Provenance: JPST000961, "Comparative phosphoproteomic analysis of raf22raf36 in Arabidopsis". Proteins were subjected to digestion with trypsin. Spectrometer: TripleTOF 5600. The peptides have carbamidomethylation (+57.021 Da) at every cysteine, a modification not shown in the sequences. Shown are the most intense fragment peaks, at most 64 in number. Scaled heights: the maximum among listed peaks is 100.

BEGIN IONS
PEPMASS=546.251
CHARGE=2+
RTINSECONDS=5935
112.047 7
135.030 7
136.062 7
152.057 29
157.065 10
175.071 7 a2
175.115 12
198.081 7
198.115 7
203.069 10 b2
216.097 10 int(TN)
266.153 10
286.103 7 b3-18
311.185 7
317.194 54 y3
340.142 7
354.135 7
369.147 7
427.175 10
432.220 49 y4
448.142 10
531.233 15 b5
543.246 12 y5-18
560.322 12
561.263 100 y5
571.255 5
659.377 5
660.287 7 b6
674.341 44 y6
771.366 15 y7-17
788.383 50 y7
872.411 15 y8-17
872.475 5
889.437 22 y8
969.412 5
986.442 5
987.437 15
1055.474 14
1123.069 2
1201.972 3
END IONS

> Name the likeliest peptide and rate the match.
DSTNLEDAAR (confident)

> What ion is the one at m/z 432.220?
That's y4 at m/z 432.220, in other words the last 4 residues (DAAR), charge 1+.

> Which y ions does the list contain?
y3, y4, y5, y6, y7 and y8.

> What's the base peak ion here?
mz=561.263; ion=y5; description=the last 5 residues (EDAAR), charge 1+